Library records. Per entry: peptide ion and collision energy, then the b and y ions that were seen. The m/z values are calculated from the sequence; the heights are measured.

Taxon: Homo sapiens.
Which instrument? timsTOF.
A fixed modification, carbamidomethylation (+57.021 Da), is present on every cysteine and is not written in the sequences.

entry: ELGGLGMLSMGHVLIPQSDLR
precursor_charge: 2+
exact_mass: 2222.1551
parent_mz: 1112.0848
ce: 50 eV
mz_values: [288.203,300.155,527.282,658.323,715.373,771.407,828.457,941.541,989.479,1177.669,1183.560,1395.712,1452.763,1508.796]
intensity_values: [69,100,47,28,65,71,59,47,88,21,61,32,25,41]
label: ["y2","b3","b6","b7","y6","b8","y7","y8","b10","y10","b12","b14","y13","b15"]

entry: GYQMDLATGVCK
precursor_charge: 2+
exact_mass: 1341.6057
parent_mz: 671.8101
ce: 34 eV
mz_values: [221.092,307.143,349.151,406.212,463.233,480.191,564.281,595.218,635.318,708.302,748.402,779.339,863.429,880.387,994.470,1036.477,1122.528]
intensity_values: [27,26,34,23,31,37,69,26,67,23,61,14,93,19,100,20,20]
label: ["b2","y2","b3","y3","y4","b4","y5","b5","y6","b6","y7","b7","y8","b8","y9","b10","y10"]

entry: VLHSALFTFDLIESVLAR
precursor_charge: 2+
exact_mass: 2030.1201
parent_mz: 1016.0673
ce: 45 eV
mz_values: [350.219,545.341,621.372,768.440,787.467,1015.578,1016.556,1162.647,1263.694,1410.763]
intensity_values: [37,43,97,49,39,24,100,65,38,37]
label: ["b3","y5","b6","b7","y7","y9","b9","y10","y11","y12"]

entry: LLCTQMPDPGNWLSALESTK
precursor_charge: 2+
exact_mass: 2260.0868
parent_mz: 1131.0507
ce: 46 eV
mz_values: [335.193,464.235,577.319,616.312,735.388,747.353,848.472,959.432,1113.507,1417.696]
intensity_values: [57,88,97,29,64,72,68,51,100,52]
label: ["y3","y4","y5","b5","y7","b6","y8","b8","b10","y13"]

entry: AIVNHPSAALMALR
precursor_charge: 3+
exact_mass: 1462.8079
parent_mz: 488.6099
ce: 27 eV
mz_values: [288.203,359.240,431.233,465.266,490.281,533.795,535.299,553.295,590.816,603.365,632.352,640.351,674.402,719.383,745.439,790.421,832.471,861.458,929.524,974.542,1066.583]
intensity_values: [27,69,22,31,38,48,14,25,29,19,33,100,22,23,17,23,57,26,52,18,13]
label: ["y2","y3","b9²⁺","y9²⁺","y4","y10²⁺","b5","b11²⁺","y11²⁺","y5","b6","y12²⁺","y6","b7","y7","b8","y8","b9","y9","b10","y10"]